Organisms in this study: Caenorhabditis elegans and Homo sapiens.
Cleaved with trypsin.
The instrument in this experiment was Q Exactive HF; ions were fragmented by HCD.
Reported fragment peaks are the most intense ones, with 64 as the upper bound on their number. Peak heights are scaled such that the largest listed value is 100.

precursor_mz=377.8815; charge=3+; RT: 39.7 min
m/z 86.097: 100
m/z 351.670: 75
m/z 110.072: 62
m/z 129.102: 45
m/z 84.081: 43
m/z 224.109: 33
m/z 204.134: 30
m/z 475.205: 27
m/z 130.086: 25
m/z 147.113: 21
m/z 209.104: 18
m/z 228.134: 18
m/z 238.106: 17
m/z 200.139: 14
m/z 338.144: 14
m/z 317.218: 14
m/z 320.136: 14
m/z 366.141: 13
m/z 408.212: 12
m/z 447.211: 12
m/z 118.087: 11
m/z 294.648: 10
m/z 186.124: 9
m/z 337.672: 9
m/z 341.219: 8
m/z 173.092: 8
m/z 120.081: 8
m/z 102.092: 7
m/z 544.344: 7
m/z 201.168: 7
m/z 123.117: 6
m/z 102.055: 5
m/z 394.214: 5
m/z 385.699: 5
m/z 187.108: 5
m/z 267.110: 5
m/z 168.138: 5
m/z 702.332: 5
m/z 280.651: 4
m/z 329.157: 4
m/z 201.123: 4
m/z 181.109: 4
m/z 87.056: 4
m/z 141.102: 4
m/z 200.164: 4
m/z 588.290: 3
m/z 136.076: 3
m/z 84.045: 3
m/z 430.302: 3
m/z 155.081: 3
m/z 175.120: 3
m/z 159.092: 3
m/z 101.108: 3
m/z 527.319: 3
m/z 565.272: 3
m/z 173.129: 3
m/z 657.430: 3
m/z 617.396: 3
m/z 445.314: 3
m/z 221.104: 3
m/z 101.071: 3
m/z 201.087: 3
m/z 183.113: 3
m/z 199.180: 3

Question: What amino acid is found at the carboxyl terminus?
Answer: Lysine, K.

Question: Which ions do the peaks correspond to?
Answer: [(147.113, "y_1+"), (204.134, "y_2+"), (317.218, "y_3+"), (430.302, "y_4+"), (544.344, "y_5+"), (657.430, "y_6+"), (209.104, "b_2+"), (338.144, "b_3+"), (475.205, "b_4+"), (238.106, "b_4++"), (588.290, "b_5+"), (294.648, "b_5++"), (702.332, "b_6+"), (351.670, "b_6++"), (408.212, "b_7++"), (129.102, "y_1-H2O+"), (130.086, "y_1-NH3+"), (186.124, "y_2-H2O+"), (187.108, "y_2-NH3+"), (527.319, "y_5-NH3+"), (320.136, "b_3-H2O+"), (181.109, "a_2+"), (447.211, "a_4+"), (173.092, "internal-AE-CO"), (200.139, "internal-IN-CO"), (201.087, "internal-AE"), (228.134, "internal-IN"), (267.110, "internal-EH"), (341.219, "internal-INL"), (84.045, "imm E-H2O"), (84.081, "imm K-NH3"), (86.097, "imm L/I"), (87.056, "imm N"), (101.108, "imm K"), (102.055, "imm E"), (110.072, "imm H")]

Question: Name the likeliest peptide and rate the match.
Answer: HAEHINLLGK [99%]